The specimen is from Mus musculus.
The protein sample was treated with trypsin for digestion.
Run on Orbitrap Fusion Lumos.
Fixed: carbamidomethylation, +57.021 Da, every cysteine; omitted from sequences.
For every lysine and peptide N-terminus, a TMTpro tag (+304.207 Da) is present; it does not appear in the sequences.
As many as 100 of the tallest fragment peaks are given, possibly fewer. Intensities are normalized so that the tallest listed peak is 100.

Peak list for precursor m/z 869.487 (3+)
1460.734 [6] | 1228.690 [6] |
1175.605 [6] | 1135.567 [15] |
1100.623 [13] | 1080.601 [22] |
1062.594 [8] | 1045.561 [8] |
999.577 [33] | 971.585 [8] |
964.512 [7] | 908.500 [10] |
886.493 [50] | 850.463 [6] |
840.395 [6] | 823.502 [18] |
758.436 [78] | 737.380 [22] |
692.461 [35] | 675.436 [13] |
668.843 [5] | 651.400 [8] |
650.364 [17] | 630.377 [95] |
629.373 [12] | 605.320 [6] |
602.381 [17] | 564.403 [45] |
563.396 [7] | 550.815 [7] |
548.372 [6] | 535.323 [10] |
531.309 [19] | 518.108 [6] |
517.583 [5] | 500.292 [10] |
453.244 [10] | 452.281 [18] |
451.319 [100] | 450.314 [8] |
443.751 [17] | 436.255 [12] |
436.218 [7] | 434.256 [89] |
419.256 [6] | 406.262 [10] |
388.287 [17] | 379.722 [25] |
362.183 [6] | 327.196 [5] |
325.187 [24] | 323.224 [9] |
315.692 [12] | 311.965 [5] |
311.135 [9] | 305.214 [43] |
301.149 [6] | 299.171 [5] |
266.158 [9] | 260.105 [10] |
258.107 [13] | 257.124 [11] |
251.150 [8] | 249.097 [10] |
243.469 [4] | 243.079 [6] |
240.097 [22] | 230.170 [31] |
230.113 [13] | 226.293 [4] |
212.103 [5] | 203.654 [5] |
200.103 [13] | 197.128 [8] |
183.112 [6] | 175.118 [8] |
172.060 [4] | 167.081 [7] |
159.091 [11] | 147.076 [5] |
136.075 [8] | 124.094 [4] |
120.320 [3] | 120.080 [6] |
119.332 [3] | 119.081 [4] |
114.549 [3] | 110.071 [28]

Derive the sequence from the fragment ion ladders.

The precursor m/z of 869.487 at charge 3+ translates to a neutral mass of 2605.439 Da.

y ladder, starting at 19.018 for water plus a proton, read from the C-terminus:
y1 451.319: +432.301 = K(+304.21)
y2 564.403: +113.084 = L/I
y3 692.461: +128.058 = Q
y4 823.502: +131.041 = M
y6 1080.601: +257.099 = a gap that may be A + W, or C(+57.02) + P, or E + Q (this step gives no order)
Delta (MH+ - last y): 1525.85 = an unassigned stretch

We read the b series from the N-terminus, starting from a proton (1.007):
b1 434.256: +433.249 = E with the terminal +304.21
b2 531.309: +97.053 = P
b3 630.377: +99.068 = V
b4 758.436: +128.059 = Q
b5 886.493: +128.057 = Q
b6 999.577: +113.084 = L/I
b7 1100.623: +101.046 = T
b8 1228.690: +128.067 = Q

Joining the ladders at b 1228.690 and y 1080.601: 298.16 = an unassigned stretch

Combined: EPVQQLTQ[298.16][257.099]MQLK. These steps give only the mass of each gap. I and L are not distinguished.

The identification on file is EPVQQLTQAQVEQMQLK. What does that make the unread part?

298.16 = AQV (calculated 298.164)
257.099 = EQ (calculated 257.101)
The whole peptide comes to 2605.439 Da, against 2605.439 measured.

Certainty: confident, 99%
Peak assignments: 197.128: internal PV | 200.103: internal QA | 212.103: internal TQ-H2O | 230.113: internal TQ | 240.097: internal EQ-H2O | 257.124: internal QQ | 258.107: internal EQ | 260.105: internal QM | 299.171: internal AQV | 301.149: internal TQA | 305.214: cleaved tag | 325.187: internal PVQ | 406.262: a1 | 434.256: b1 | 451.319: y1 | 453.244: internal PVQQ | 531.309: b2 | 564.403: y2 | 602.381: a3 | 630.377: b3 | 675.436: y3-NH3 | 692.461: y3 | 758.436: b4 | 823.502: y4 | 886.493: b5 | 971.585: a6 | 999.577: b6 | 1062.594: y6-H2O | 1080.601: y6 | 1100.623: b7 | 1228.690: b8